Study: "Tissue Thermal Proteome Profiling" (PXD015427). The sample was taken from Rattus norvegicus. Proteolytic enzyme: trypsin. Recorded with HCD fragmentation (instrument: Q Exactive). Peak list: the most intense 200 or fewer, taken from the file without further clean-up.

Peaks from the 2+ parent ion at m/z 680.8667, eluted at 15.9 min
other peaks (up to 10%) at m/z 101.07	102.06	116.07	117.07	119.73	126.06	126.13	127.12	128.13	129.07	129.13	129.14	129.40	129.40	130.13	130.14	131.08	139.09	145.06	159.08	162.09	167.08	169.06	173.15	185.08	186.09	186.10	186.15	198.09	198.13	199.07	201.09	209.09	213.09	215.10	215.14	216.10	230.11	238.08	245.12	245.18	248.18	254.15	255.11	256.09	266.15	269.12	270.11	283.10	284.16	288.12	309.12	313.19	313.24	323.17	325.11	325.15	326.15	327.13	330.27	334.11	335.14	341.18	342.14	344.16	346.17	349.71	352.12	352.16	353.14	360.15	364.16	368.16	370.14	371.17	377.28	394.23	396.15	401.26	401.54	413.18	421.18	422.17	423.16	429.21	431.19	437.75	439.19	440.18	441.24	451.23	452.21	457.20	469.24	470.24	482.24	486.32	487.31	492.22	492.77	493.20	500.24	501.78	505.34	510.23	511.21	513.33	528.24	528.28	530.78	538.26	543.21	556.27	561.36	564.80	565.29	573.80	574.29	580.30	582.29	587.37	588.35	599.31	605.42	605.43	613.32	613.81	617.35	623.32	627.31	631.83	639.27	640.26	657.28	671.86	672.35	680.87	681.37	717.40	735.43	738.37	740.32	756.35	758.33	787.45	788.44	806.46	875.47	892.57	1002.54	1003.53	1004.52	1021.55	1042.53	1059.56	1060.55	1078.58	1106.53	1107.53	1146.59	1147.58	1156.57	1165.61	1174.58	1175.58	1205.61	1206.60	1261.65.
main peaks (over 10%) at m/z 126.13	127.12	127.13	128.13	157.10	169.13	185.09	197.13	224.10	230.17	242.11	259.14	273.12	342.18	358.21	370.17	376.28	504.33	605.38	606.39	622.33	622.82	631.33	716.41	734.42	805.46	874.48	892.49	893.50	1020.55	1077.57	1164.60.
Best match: VPSGQSAETQK[TMT6plex]
Est. probability: 0.99
Other candidates: none
Mods: a TMT 6/10/11-plex tag on K11
Elemental formula: C54[13C]4H98N15[15N]O21
Theoretical neutral mass: 1359.7197 Da
Explained intensity: 85%
From protein: N-alpha-acetyltransferase 50 (Naa50, A0A8I5ZQ10)
Position in protein: 177-187
Protein's organism: Rattus norvegicus
Measured neutral mass: 1359.719 Da
Peak labels:
- imm(Q), 101.07
- imm(E), 102.06
- int(SG-CO), 117.07
- reporter ion, 126.13
- reporter ion, 126.13
- reporter ion, 127.12
- reporter ion, 127.12
- reporter ion, 127.13
- reporter ion, 128.13
- reporter ion, 128.13
- reporter ion, 129.13
- reporter ion, 129.14
- reporter ion, 130.13
- reporter ion, 130.14
- int(SA-CO), 131.08
- int(SG), 145.06
- int(PS-CO), 157.10
- int(SA), 159.08
- int(PS-H2O), 167.08
- a2, 169.13
- int(PS), 185.09
- int(GQ), 186.09
- int(PS) isotope, 186.10
- b2, 197.13
- int(QS-H2O), 198.09
- b2 isotope, 198.13
- int(AE), 201.09
- int(QS), 216.10
- int(PSG-H2O), 224.10
- int(TQ), 230.11
- intact tag, 230.17
- int(PSG), 242.11
- int(SGQ-H2O), 255.11
- b3-H2O, 266.15
- int(SAE-H2O), 270.11
- int(SGQ), 273.12
- b3, 284.16
- int(SAE), 288.12
- a4, 313.19
- b4-H2O, 323.17
- b4, 341.18
- int(GQSA), 344.16
- int(SGQS), 360.15
- int(PSGQ), 370.17
- int(PSGQ) isotope, 371.17
- y1, 376.28
- y1 isotope, 377.28
- y5-H2O 2+, 394.23
- y6-H2O 2+, 437.75
- a5, 441.24
- b5-H2O, 451.23
- b5-NH3, 452.21
- int(PSGQS), 457.20
- b5, 469.24
- b5 isotope, 470.24
- y2-H2O, 486.32
- y2-NH3, 487.31
- y7-H2O 2+, 501.78
- y2, 504.33
- y2 isotope, 505.34
- int(PSGQSA), 528.24
- a6, 528.28
- y8-NH3 2+, 530.78
- b6-H2O, 538.26
- b6, 556.27
- y9-H2O 2+, 573.80
- y9-NH3 2+, 574.29
- y3-H2O, 587.37
- y3-NH3, 588.35
- a7, 599.31
- y3, 605.38
- y3 isotope, 606.39
- y10-H2O 2+, 622.33
- y10-NH3 2+, 622.82
- y10-NH3 2+ isotope, 623.32
- b7, 627.31
- y10 2+, 631.33
- y10 2+ isotope, 631.83
- p-H2O 2+, 671.86
- p-NH3 2+, 672.35
- p 2+, 680.87
- p 2+ isotope, 681.37
- y4-H2O, 716.41
- y4-NH3, 717.40
- y4, 734.42
- y4 isotope, 735.43
- b8, 756.35
- y5-H2O, 787.45
- y5-NH3, 788.44
- y5, 805.46
- y5 isotope, 806.46
- y6-H2O, 874.48
- y6-NH3, 875.47
- y6, 892.49
- y6 isotope, 893.50
- y7-H2O, 1002.54
- y7-NH3, 1003.53
- y7, 1020.55
- y7 isotope, 1021.55
- y8-H2O, 1059.56
- y8-NH3, 1060.55
- y8, 1077.57
- y8 isotope, 1078.58
- y9-H2O, 1146.59
- y9-NH3, 1147.58
- y9, 1164.60
- y9 isotope, 1165.61
- y10, 1261.65